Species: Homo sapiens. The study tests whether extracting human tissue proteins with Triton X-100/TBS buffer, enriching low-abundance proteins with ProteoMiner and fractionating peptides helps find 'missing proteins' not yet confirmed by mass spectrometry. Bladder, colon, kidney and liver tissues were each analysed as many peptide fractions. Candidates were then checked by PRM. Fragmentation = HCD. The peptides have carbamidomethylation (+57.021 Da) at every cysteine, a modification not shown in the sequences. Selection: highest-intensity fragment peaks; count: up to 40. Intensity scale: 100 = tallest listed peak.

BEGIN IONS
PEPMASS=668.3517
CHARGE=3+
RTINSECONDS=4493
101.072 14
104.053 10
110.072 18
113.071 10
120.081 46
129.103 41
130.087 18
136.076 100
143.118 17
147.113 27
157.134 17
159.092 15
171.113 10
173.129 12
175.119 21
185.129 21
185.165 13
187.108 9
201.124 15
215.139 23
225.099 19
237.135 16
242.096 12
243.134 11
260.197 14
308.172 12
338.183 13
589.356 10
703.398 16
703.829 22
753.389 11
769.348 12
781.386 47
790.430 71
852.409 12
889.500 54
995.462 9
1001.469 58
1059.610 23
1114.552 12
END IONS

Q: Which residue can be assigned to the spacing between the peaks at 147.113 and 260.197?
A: The peaks are 113.084 apart, matching leucine or isoleucine (L/I) with residue mass 113.084.

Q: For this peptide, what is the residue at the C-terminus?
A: Lysine, written K.

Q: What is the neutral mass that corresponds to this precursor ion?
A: First m/z − 1.00728, then × 3: 2002.033 Da.

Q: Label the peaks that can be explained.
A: y1 (147.113); y2 (260.197); y6 (703.398); y7 (790.430); y8 (889.500); y10 (1059.610); b2 (225.099); b3 (338.183); b8 (781.386); b10 (1001.469); b11 (1114.552); y1-H2O (129.103); y1-NH3 (130.087); a8 (753.389); GI-CO internal (143.118); GI internal (171.113); SL-CO internal (173.129); VS internal (187.108); SL internal (201.124); IT internal (215.139); H immonium (110.072); Y immonium (136.076)

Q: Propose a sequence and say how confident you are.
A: SHITGGDIYGIVSENSLIK, probability 0.99

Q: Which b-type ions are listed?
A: b2, b3, b8, b10 and b11.

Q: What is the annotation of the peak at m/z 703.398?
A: The m/z 703.398 peak is y6, meaning the last 6 residues (ENSLIK), charge 1+.

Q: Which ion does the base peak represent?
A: m/z 136.076 is identified as Y immonium, representing the immonium ion of tyrosine.

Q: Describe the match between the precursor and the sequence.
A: Calculated m/z 668.3530 implies an error of -1.9 ppm.